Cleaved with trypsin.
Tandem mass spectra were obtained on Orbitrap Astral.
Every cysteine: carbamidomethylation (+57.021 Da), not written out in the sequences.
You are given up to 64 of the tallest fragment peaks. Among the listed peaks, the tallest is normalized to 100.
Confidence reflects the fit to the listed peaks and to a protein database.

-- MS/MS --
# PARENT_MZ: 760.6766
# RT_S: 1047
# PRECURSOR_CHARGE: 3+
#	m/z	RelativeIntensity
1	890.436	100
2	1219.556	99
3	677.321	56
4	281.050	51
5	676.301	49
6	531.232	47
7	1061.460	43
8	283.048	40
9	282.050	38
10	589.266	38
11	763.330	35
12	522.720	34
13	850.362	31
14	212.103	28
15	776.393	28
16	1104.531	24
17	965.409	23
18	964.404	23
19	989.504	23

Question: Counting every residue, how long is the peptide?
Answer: 20 residues in total.

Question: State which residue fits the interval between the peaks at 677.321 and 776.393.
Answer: Gap of 99.072 observed, consistent with residue mass 99.068 for valine (V).

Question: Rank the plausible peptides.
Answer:
1. LRYEDVNVDDPNSSSGNQDR (prob. 99%)

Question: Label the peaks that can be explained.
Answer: 890.436 is b7; 1219.556 is b10; 677.321 is b5; 676.301 is y6; 531.232 is y10^2; 1061.460 is y10; 589.266 is y5; 763.330 is y7; 522.720 is y10-17^2; 850.362 is y8; 212.103 is internal PN; 776.393 is b6; 1104.531 is b9; 965.409 is y9+i; 964.404 is y9; 989.504 is b8

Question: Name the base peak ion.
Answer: m/z 890.436 = b7; the first 7 residues (LRYEDVN), charge 1+.

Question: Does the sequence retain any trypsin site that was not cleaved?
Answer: No cut occurred after R2, so the count is 1.